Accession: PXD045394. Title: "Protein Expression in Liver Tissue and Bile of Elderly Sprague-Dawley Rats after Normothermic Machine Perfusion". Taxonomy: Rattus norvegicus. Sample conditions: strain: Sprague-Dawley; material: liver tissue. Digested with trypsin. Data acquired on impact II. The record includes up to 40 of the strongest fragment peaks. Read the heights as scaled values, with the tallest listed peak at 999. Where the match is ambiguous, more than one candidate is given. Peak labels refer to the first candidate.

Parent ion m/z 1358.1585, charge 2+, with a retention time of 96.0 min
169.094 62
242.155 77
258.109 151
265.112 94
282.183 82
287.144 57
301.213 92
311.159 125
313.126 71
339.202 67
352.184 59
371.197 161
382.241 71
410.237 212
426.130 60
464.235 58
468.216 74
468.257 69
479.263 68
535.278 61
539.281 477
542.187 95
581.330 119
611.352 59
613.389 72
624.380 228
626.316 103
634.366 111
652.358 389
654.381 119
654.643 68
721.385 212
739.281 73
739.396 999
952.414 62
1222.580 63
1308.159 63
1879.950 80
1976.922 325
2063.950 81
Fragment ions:
  952.41 y8
  1976.92 y17
  2063.95 y18 +S
  169.09 b2 +AP
  282.18 b3 +L
  410.24 b4 +Q
  539.28 b5 +E
  652.36 b6 +L
  739.40 b7 +S
  634.37 b6-H2O
  721.39 b7-H2O
  382.24 a4
  258.11 int QE
  339.20 int PLQ
Proposed sequence: APLQELSPSEEEALRLDFSNNGWL
P(correct): 90%
Formula: C120H183N31O41
Calculated mass: 2714.3188 Da
Error: -6.0 ppm
Backbone bonds with an ion: 7 of 23
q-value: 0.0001
Protein: 4-hydroxy-2-oxoglutarate aldolase, mitochondrial (Hoga1, A6JHA2)
Protein's organism: Rattus norvegicus
Order not fixed by the main ion series: A1-P2, P8-L16, D17-L24